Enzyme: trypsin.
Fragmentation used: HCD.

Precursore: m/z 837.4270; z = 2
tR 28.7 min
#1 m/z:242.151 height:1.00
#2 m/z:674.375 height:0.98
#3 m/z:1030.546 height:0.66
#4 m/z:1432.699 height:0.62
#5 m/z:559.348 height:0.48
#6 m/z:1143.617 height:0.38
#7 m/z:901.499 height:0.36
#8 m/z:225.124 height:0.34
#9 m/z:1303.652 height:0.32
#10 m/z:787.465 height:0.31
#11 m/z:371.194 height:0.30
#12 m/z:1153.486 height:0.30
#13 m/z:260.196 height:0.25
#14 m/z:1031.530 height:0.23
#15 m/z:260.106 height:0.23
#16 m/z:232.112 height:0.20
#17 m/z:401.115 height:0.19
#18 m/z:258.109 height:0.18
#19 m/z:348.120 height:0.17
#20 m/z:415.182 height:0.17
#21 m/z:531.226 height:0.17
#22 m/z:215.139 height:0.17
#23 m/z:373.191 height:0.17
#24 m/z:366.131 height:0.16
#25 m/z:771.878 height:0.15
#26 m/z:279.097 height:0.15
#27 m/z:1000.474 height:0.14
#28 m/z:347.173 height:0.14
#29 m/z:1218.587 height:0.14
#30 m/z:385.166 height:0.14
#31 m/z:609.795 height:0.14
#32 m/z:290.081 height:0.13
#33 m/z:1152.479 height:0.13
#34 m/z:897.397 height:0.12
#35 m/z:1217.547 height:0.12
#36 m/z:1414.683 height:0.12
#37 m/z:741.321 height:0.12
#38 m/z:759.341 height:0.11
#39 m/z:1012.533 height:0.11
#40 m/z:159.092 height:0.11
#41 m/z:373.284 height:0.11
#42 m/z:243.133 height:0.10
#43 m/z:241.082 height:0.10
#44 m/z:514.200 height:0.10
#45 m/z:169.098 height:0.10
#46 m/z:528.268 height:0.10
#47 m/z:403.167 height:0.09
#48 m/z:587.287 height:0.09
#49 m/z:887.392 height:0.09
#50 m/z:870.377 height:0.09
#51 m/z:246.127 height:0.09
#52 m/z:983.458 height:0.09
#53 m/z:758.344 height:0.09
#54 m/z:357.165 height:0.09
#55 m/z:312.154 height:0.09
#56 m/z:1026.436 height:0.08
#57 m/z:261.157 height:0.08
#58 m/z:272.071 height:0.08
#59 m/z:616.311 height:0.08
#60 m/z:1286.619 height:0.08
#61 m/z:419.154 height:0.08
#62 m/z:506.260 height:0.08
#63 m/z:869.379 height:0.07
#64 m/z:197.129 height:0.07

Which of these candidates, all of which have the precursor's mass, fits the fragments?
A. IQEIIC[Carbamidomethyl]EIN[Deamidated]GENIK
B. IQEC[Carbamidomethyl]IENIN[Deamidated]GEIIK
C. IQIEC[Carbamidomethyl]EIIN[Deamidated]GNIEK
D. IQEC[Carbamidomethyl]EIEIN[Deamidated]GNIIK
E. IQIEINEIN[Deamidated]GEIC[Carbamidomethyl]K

Candidate B. Per candidate, the matched b and y ions number 5 for A, 15 for B, 4 for C, 9 for D and 2 for E.

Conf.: 0.99
Identified fragments: b2 = 242.151, y6 = 674.375, y9 = 1030.546, y12 = 1432.699, y5 = 559.348, y10 = 1143.617, y8 = 901.499, b2-NH3 = 225.124, y11 = 1303.652, y7 = 787.465, b3 = 371.194, y2 = 260.196, internal-QE = 258.109, internal-IN[Deamidated]GE = 415.182, b4 = 531.226, internal-IE-CO = 215.139, y13-H2O^2+ = 771.878, b8 = 1000.474, internal-EC[Carbamidomethyl] = 290.081, y12-H2O = 1414.683, y9-H2O = 1012.533, y3 = 373.284, internal-IE = 243.133, b4-NH3 = 514.200, internal-EC[Carbamidomethyl]I = 403.167, b7 = 887.392, b7-NH3 = 870.377, b8-NH3 = 983.458, internal-EC[Carbamidomethyl]-H2O = 272.071, y11-NH3 = 1286.619, b7-H2O = 869.379